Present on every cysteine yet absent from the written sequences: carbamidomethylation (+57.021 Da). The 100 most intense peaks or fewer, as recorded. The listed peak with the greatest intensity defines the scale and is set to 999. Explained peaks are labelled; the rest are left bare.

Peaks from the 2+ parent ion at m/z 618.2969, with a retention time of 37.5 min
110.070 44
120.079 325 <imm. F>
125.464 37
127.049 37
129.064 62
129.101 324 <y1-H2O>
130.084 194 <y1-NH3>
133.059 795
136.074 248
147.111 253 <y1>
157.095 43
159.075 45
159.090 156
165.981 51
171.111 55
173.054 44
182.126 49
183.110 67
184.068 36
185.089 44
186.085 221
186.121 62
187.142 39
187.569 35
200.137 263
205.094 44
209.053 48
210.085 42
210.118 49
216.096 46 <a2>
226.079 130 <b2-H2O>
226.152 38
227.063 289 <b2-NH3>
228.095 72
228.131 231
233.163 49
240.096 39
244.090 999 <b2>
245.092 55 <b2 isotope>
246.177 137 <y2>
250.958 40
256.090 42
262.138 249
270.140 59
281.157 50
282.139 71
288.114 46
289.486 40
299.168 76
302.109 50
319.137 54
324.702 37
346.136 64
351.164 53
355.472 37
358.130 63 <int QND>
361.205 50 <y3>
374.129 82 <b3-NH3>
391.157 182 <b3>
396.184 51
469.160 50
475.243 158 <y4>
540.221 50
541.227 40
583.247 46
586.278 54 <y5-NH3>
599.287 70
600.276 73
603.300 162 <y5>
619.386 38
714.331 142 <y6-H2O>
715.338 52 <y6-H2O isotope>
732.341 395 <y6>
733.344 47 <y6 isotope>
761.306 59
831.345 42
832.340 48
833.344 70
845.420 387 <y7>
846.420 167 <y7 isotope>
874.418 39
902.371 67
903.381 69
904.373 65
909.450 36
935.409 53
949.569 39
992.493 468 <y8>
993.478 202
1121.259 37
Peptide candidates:
* DQFLEQNDVK (99%)
Modifications: none; Calculated mass: 1234.5830 Da; Mass error: -3.0 ppm; Backbone bonds with an ion: 8 of 9; From protein: Dihydrolipoyllysine-residue succinyltransferase component of 2-oxoglutarate dehydrogenase complex (odhB, A0AAP3YAN4); Location: 231-240; Order not shown by the fragments: D1-Q2

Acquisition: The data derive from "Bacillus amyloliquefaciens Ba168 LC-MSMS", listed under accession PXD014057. Sample origin: Bacillus amyloliquefaciens. Experimental condition: strain: Ba168 (CGMCC 6462); material: culture supernatant proteins; medium: inorganic nitrogen medium (glucose, ammonium sulfate); time: 72 h; extract: ammonium sulfate precipitate, tryptic digest. The enzyme used for digestion was trypsin. Tandem mass spectra were obtained on Q Exactive.